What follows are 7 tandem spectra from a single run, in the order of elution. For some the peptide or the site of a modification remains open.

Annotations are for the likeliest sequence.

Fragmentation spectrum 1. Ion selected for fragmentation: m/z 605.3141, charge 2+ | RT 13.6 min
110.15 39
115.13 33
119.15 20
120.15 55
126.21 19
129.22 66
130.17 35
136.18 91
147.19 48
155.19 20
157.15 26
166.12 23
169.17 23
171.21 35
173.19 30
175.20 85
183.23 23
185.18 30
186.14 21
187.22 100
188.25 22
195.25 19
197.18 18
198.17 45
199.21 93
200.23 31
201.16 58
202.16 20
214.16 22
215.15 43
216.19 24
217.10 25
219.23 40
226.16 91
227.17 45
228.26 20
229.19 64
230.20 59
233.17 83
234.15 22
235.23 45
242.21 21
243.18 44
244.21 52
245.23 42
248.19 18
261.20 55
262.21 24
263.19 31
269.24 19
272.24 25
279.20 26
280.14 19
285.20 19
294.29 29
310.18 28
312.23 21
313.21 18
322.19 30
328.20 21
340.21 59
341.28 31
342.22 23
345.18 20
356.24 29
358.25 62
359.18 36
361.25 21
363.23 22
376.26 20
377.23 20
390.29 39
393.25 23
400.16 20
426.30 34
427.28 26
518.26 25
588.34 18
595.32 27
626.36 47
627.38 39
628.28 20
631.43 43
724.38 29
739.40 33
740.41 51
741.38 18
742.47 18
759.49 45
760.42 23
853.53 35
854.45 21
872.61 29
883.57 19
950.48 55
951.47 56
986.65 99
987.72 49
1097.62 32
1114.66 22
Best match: unidentified
Neutral mass: 1208.614 Da

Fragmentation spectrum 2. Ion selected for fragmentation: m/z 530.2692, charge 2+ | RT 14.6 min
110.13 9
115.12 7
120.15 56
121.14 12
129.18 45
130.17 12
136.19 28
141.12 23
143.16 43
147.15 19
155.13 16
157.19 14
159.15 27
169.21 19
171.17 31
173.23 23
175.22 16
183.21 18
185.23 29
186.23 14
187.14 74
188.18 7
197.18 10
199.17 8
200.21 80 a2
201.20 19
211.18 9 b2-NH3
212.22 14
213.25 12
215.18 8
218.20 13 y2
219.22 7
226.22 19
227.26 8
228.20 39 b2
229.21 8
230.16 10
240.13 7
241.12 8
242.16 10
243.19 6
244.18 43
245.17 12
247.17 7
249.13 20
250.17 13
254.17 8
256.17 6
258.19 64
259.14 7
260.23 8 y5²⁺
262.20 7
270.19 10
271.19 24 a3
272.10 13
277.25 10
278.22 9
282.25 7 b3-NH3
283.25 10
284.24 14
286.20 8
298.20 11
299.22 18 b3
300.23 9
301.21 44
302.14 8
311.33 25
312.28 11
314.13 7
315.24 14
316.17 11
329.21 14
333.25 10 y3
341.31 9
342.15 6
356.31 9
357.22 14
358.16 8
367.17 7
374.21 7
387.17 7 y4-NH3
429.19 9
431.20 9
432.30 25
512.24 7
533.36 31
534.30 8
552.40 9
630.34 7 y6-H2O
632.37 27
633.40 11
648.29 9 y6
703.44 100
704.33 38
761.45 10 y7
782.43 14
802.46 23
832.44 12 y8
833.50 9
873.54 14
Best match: NLAIEDADKA (90%)
Neutral mass: 1058.524 Da | Residues the ladder does not order: N1-L2, D6-A7, K9-A10

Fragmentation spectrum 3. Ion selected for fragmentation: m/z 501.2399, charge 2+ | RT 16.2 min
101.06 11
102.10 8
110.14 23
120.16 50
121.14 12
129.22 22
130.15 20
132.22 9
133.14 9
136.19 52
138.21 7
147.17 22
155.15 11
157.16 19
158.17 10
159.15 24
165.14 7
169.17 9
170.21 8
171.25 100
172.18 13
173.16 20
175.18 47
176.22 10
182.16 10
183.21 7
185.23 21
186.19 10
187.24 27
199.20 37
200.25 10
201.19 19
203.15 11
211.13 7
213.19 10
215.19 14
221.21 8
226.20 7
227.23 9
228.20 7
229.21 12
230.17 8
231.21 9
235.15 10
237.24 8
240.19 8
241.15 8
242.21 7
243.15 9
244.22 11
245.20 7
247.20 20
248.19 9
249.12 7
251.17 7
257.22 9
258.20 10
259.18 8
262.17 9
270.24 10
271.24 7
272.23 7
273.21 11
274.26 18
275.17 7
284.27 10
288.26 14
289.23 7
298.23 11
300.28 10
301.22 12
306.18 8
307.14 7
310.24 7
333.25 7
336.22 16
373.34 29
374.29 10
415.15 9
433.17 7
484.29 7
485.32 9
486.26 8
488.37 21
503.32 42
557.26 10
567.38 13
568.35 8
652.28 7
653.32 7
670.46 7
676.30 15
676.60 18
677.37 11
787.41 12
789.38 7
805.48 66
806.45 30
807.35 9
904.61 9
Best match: no reliable match
Neutral mass: 1000.465 Da

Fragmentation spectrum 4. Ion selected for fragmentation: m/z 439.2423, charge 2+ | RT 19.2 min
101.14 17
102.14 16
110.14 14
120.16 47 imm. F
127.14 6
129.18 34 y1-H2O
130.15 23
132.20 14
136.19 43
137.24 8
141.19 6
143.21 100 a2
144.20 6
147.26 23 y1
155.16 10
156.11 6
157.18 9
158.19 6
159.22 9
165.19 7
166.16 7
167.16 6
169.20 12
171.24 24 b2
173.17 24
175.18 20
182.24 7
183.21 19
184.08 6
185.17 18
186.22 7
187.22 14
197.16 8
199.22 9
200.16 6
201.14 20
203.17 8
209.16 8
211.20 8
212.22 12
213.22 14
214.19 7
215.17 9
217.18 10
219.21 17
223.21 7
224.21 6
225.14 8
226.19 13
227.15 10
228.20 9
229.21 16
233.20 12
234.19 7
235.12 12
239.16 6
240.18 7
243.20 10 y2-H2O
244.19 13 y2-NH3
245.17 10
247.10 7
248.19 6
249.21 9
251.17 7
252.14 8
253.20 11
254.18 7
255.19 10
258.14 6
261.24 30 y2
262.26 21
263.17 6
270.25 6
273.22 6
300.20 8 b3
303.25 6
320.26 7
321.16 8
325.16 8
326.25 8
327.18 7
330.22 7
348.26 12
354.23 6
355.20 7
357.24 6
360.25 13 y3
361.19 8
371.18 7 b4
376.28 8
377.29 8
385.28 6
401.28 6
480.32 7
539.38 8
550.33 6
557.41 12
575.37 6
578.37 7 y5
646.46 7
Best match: GLEAFVNK (90%)
Neutral mass: 876.470 Da | Residues the ladder does not order: G1-L2

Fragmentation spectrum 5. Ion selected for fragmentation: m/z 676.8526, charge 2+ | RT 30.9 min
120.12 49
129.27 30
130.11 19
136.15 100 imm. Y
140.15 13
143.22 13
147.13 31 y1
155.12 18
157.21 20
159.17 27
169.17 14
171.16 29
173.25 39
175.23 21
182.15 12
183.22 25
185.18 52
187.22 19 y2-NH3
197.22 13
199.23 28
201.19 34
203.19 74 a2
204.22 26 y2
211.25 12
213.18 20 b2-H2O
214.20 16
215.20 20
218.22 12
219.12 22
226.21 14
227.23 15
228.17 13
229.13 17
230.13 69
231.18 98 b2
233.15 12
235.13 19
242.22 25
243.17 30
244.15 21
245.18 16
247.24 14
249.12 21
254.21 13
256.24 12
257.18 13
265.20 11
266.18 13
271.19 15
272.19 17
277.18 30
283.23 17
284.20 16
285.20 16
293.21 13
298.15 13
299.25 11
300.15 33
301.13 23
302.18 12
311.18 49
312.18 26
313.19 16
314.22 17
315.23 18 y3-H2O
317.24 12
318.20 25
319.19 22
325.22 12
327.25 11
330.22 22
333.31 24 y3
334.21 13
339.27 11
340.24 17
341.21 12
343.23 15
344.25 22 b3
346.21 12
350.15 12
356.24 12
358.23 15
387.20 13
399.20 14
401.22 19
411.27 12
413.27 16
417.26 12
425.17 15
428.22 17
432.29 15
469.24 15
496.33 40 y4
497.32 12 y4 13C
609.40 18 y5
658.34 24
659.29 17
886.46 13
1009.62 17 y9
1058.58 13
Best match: TEIASLELYEGK (85%) / another sequence or form (15%)
Neutral mass: 1351.691 Da | Residues the ladder does not order: T1-E2, A4-E7

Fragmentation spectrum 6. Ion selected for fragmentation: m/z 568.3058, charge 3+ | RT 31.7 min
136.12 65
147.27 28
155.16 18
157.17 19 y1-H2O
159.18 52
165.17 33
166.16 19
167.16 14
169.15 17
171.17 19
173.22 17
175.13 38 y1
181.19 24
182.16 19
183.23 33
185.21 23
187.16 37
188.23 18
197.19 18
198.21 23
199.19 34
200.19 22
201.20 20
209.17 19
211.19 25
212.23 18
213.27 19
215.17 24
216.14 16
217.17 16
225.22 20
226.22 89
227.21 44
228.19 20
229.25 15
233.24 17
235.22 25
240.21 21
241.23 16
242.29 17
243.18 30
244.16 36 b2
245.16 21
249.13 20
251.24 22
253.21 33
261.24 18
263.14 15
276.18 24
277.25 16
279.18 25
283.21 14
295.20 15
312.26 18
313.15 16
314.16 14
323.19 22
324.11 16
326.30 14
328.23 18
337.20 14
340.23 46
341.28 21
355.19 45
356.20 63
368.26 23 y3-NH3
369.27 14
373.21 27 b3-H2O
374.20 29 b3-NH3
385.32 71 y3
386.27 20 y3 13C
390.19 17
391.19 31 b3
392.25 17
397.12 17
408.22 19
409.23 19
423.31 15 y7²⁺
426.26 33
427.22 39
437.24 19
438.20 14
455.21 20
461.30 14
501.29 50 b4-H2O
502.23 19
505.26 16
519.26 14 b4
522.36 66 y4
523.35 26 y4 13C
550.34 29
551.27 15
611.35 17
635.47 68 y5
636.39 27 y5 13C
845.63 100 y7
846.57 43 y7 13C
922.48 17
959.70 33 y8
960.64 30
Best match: QDFQPQNPILHPLR (99%)
Neutral mass: 1701.896 Da | Residues the ladder does not order: Q1-D2, P5-Q6, P8-I9, P12-L13

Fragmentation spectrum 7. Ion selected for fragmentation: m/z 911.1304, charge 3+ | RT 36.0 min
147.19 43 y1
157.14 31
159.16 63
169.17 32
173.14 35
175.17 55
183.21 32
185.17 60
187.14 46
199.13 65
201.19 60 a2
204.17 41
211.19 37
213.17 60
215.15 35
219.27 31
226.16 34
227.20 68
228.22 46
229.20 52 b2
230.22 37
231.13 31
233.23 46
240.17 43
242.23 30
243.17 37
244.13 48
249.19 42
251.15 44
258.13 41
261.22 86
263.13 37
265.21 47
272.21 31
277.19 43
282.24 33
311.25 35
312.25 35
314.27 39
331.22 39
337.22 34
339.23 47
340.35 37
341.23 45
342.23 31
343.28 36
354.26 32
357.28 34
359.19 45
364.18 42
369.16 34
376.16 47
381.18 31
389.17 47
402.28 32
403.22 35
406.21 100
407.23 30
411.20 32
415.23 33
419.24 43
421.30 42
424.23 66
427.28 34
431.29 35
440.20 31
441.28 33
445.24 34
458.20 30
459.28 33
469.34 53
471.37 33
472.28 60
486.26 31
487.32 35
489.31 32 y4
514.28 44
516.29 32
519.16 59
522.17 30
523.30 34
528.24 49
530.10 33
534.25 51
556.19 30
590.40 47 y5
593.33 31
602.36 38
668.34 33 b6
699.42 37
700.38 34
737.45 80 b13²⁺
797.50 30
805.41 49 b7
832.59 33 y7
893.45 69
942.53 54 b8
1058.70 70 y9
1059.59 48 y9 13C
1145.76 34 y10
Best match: LDTSNHHHIFVGDLSPEIETQTLK (90%)
Neutral mass: 2730.369 Da | Residues the ladder does not order: L1-D2, T3-H6, I9-D13, P16-E17, I18-E19, Q21-L23

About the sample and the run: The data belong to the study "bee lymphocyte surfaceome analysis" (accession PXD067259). The sample is from Apis mellifera. Conditions of this sample: material: hemocytes; extract: cell-surface tryptic shaving peptides. Peptides were generated by digestion with trypsin. The measurements used Orbitrap Exploris 240 as the mass spectrometer and HCD for fragmentation. Fragment tolerance: 0.5 m/z.